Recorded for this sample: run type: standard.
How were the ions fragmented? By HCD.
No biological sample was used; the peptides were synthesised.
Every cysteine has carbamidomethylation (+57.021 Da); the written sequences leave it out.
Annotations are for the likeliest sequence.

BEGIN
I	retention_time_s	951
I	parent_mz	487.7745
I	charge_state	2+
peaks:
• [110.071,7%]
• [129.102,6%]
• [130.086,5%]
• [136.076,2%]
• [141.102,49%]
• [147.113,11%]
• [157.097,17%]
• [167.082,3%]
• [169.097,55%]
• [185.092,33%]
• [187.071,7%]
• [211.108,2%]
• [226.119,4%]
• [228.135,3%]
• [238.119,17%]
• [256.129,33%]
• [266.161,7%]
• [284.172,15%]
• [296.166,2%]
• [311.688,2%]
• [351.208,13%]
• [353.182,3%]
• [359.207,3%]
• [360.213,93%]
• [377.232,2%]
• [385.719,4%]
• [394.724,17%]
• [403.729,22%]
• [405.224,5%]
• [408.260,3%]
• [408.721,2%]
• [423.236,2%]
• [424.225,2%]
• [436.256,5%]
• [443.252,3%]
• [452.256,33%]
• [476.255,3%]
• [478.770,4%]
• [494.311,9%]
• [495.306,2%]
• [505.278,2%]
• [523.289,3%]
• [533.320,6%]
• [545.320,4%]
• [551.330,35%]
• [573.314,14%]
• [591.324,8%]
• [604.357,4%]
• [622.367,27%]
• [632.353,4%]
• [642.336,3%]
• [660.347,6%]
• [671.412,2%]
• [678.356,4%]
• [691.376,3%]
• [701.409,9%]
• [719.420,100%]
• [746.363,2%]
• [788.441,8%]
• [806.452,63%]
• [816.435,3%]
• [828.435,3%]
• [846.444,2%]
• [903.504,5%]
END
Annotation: 147.113 [y1 +K], 284.172 [y2 +H], 494.311 [y4 +PL], 551.330 [y5 +G], 622.367 [y6 +A], 311.688 [y6^2+], 719.420 [y7 +P], 360.213 [y7^2+], 806.452 [y8 +S], 403.729 [y8^2+], 903.504 [y9 +P], 452.256 [y9^2+], 169.097 [b2 +AP], 256.129 [b3 +S], 353.182 [b4 +P], 691.376 [b8], 828.435 [b9 +H], 129.102 [y1-H2O], 130.086 [y1-NH3], 266.161 [y2-H2O], 788.441 [y8-H2O], 394.724 [y8-H2O^2+], 443.252 [y9-H2O^2+], 238.119 [b3-H2O], 141.102 [a2], 228.135 [a3], 478.770 [p-H2O^2+], 157.097 [int(PS-CO)], 167.082 [int(PS-H2O)], 185.092 [int(PS)], 226.119 [int(PAG)], 405.224 [int(GPLH)], 436.256 [int(PAGPL)], 573.314 [int(PAGPLH)], 110.071 [H immonium]
Proposed sequence: APSPAGPLHK
Confidence: 99%
Precursor mass error: -0.1 ppm; Matched intensity: 87%; Bond coverage: 8 of 9; Observed mass: 973.534 Da